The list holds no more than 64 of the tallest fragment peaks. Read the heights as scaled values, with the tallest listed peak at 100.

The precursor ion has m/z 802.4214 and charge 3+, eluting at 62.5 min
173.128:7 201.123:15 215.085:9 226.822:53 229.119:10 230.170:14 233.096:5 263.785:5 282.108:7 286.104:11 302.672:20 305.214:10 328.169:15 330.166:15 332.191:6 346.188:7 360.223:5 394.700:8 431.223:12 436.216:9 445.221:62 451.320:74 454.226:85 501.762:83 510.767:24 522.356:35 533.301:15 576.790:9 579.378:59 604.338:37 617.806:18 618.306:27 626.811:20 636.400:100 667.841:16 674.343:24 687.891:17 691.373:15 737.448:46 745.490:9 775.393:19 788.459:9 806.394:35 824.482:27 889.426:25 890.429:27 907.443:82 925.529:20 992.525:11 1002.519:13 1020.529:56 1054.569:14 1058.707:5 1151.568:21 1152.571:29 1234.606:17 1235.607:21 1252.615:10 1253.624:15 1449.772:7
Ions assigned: 173.128: int(TV-CO) | 201.123: int(TV) | 215.085: int(MT-H2O) | 229.119: int(VE) | 233.096: int(MT) | 305.214: intact tag | 330.166: int(DTL) | 360.223: y5-H2O 2+ | 451.320: y1 | 522.356: y2 | 533.301: b2 | 579.378: y3 | 604.338: b3 | 636.400: y4 | 674.343: b4-NH3 | 691.373: b4 | 737.448: y5 | 806.394: b5 | 824.482: y6 | 889.426: b6-H2O | 890.429: b6-H2O 13C | 907.443: b6 | 925.529: y7 | 1002.519: b7-H2O | 1020.529: b7 | 1054.569: y8 | 1151.568: b8 | 1152.571: b8 13C | 1234.606: b9-H2O | 1235.607: b9-H2O 13C | 1252.615: b9 | 1253.624: b9 13C
Peptide: (+304.21)-NNASDTLMTVETSTGGAK(+304.21)
Assignment confidence: very strong
Backbone bonds with an ion: 16 of 17
Protein: Uncharacterized protein (Bd1012, Q6MP53)
Residues whose order the peaks leave open: N1-N2

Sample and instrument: Sample organism: Bdellovibrio bacteriovorus HD100. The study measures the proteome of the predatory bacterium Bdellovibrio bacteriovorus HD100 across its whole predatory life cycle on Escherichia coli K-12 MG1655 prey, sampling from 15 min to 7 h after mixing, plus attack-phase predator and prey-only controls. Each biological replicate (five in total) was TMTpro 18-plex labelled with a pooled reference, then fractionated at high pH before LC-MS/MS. The sample: strain: HD100 and K-12 MG1655; material: cell pellet; genotype: wild type; medium: Ca/HEPES buffer. Cleaved with trypsin. Instrument used: Orbitrap Fusion Lumos.